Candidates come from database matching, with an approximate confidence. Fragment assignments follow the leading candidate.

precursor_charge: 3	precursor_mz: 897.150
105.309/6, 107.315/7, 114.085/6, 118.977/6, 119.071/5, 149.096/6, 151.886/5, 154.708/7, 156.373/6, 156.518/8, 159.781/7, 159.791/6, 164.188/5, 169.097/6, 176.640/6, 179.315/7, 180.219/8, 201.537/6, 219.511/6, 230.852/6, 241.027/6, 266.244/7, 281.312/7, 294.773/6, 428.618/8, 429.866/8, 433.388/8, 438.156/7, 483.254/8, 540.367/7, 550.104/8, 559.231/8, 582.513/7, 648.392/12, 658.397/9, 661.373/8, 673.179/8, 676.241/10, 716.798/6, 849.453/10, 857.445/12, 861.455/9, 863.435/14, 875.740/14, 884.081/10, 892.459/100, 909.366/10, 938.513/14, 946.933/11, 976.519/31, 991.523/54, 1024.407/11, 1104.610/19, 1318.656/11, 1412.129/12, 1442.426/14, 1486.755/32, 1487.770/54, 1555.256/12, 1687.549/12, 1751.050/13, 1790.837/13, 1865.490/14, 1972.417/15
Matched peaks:
  892.459 b6
  1487.770 y14 isotope
  991.523 b7
  1486.755 y14
  976.519 y9
  1104.610 b8
  863.435 y8
  648.392 b4
Sequence: (tmt)-GITFEDVLVPAENVLGQEGLGFR (fairly confident)
Formula: C119[13C]4H194N29[15N]O37 | Calculated mass: 2688.4326 Da | Share of listed intensity explained: 40% | Cleavages seen: 7 of 22 | Species: Mytilus galloprovincialis | Order not fixed by the main ion series: G1-F4, E5-D6, P10-V14, G16-R23

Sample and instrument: The sample under study is from Mytilus galloprovincialis. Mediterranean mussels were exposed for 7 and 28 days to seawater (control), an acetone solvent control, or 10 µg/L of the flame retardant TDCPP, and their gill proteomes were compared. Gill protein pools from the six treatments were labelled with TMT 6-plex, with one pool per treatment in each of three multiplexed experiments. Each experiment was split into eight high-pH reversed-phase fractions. The sample: run type: fraction series; material: gills; mixed conditions: control, solvent control (acetone) and TDCPP 10 µg/L at 7 and 28 days; extract: high pH reversed-phase peptide fraction; fraction: fraction 5. The proteins were cleaved with trypsin. Note that the instrument was LTQ Orbitrap Elite.